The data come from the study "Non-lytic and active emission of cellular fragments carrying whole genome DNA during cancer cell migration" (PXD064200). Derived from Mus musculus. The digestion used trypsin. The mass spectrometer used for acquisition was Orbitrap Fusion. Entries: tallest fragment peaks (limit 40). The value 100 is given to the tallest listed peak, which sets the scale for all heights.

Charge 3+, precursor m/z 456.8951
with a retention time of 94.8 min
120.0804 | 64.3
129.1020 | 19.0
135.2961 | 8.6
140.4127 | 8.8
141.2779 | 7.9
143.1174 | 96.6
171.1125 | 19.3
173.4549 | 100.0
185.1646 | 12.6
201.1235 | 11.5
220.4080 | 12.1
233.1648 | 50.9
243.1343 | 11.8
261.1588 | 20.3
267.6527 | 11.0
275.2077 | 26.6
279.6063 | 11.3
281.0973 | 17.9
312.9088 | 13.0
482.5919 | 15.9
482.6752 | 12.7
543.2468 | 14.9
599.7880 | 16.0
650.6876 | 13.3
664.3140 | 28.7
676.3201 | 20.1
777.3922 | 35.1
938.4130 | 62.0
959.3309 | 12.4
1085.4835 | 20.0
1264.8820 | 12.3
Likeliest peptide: AVLFC[Carboxymethyl]LSEDK[Carboxymethyl]K
Confidence in the match: very low, 25%
Assignments:
m/z 120.0804: immonium F
m/z 129.1020: y1-18
m/z 143.1174: a2
m/z 171.1125: b2
m/z 201.1235: int. LS
m/z 233.1648: int. LF-28
m/z 261.1588: int. LF
m/z 543.2468: y8(2+)
m/z 599.7880: y9(2+)
m/z 664.3140: y5
m/z 777.3922: y6
m/z 938.4130: y7
m/z 1085.4835: y8